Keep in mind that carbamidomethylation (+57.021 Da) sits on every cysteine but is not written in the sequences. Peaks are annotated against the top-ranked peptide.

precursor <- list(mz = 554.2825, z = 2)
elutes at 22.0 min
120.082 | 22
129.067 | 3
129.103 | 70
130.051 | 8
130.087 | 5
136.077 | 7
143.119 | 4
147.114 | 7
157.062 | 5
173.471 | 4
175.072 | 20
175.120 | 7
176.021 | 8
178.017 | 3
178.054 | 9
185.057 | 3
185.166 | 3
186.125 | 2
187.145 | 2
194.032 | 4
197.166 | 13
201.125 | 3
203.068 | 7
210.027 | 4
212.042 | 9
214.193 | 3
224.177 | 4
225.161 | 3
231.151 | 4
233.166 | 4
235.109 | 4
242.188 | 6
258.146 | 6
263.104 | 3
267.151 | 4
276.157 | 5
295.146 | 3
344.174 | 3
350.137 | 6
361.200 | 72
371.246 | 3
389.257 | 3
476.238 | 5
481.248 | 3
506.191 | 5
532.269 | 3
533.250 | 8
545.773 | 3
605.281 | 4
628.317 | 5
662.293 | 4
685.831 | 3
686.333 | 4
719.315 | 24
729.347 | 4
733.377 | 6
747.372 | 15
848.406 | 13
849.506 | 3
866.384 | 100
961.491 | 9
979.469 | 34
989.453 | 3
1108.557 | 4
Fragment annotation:
175.120: y1 +R
361.200: y2 +W
533.250: y4 +GD
662.293: y5 +E
719.315: y6 +G
866.384: y7 +F
979.469: y8 +I
242.188: b2 +KI
389.257: b3 +F
747.372: b7
344.174: y2-NH3
224.177: b2-H2O
225.161: b2-NH3
371.246: b3-H2O
214.193: a2
545.773: precursor-NH3 2+
120.082: F immonium
Assignment: KIFGEGDWR
Confidence: confident, 99%
Calculated monoisotopic mass: 1106.5509 Da
Error: -0.4 ppm
Intensity explained: 50%
Bond coverage: 7 of 8
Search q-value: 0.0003
Organism: Kuenenia stuttgartiensis
Order taken from the database: G6-D7

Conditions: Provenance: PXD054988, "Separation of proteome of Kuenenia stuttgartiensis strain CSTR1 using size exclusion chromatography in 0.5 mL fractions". This sample is of Candidatus Kuenenia stuttgartensis origin. Sample conditions: run type: fraction series; strain: CSTR1; material: cell extract; extract: size exclusion fraction F3 (0.5 mL); fraction: F3. Protease: trypsin. Data were collected with HCD fragmentation on Orbitrap Fusion.